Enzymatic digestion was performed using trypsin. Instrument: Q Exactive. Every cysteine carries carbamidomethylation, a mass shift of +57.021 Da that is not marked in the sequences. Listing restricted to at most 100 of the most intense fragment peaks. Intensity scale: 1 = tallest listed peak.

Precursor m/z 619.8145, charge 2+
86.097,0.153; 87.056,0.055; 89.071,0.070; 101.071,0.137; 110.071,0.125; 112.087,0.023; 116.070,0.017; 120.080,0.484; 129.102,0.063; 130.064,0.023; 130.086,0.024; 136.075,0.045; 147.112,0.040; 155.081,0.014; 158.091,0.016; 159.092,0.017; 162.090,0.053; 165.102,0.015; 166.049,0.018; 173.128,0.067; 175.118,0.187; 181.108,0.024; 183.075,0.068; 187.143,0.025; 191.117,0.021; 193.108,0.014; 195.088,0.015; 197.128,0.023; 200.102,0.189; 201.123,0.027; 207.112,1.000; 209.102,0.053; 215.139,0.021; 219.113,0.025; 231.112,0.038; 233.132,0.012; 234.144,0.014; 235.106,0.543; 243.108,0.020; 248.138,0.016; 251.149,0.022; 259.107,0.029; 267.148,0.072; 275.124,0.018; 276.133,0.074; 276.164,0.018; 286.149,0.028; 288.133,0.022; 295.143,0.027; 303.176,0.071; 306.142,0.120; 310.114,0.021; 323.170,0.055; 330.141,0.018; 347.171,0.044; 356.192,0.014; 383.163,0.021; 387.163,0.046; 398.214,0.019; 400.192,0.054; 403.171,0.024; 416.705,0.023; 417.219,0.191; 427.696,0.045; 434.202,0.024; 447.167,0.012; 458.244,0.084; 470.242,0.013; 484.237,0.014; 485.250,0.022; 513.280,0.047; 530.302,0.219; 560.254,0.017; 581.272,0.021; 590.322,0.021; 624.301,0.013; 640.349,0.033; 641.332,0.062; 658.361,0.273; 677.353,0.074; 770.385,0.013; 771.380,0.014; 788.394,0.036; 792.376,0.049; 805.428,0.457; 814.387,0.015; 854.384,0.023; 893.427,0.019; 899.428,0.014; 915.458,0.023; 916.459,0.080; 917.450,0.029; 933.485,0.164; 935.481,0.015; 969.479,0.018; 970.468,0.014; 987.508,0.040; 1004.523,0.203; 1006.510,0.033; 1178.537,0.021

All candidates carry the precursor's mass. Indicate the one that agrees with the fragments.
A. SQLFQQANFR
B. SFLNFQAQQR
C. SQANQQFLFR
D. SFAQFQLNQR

It is D, SFAQFQLNQR.

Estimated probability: 0.99
Matched peaks: Imm-L/I at 86.097 | Imm-N at 87.056 | Imm-Q at 101.071 | Imm-R-NH3 at 112.087 | Imm-F at 120.080 | y1-NH3 at 158.091 | y1 at 175.118 | internal FA-CO at 191.117 | internal AQ at 200.102 | a2 at 207.112 | internal FA at 219.113 | b2 at 235.106 | internal NQ at 243.108 | internal QF-CO at 248.138 | internal QF at 276.133 | y2-NH3 at 286.149 | b3-H2O at 288.133 | y2 at 303.176 | b3 at 306.142 | internal FAQ at 347.171 | internal QLN at 356.192 | y3-NH3 at 400.192 | y3 at 417.219 | b4 at 434.202 | y4-NH3 at 513.280 | y4 at 530.302 | b5 at 581.272 | y5-NH3 at 641.332 | y5 at 658.361 | y6-NH3 at 788.394 | y6 at 805.428 | y7-NH3 at 916.459 | y7 at 933.485 | y8 at 1004.523